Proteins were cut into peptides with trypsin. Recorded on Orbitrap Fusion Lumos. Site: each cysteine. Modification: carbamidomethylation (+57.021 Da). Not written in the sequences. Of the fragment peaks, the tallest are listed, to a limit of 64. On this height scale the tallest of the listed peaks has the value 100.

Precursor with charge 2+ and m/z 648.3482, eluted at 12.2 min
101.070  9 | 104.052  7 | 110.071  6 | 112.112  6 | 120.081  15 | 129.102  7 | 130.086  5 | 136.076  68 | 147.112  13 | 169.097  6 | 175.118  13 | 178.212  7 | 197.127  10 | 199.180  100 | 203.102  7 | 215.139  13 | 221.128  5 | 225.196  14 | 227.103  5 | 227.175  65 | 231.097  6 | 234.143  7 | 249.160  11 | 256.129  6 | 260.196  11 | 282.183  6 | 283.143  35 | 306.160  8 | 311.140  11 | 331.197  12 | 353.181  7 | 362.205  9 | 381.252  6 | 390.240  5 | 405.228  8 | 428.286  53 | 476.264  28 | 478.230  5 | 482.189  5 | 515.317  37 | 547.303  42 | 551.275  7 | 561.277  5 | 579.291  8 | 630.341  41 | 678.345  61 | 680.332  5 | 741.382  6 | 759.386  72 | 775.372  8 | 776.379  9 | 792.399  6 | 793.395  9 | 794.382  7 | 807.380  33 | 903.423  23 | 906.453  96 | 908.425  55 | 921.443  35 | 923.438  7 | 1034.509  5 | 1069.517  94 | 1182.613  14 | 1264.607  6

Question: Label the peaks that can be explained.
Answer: a(2) at 199.180 | y(8) at 906.453 | y(9) at 1069.517 | y(7) at 759.386 | Y immonium at 136.076 | b(2) at 227.175 | y(4) at 428.286 | y(6) at 630.341 | y(5) at 515.317 | internal-YF-CO at 283.143 | F immonium at 120.081 | y(1) at 147.112 | y(2) at 260.196 | y(5)-H2O²⁺ at 249.160 | internal-YF at 311.140 | y(1)-H2O at 129.102 | internal-PAL at 282.183 | y(7)-H2O at 741.382 | internal-PA at 169.097 | internal-SPA at 256.129 | y(1)-NH3 at 130.086 | b(3) at 390.240

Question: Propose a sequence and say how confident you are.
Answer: LLYFEDSPALK (0.99)

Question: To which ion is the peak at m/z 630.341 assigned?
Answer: mz=630.341; ion=y(6); description=the last 6 residues (DSPALK), charge 1+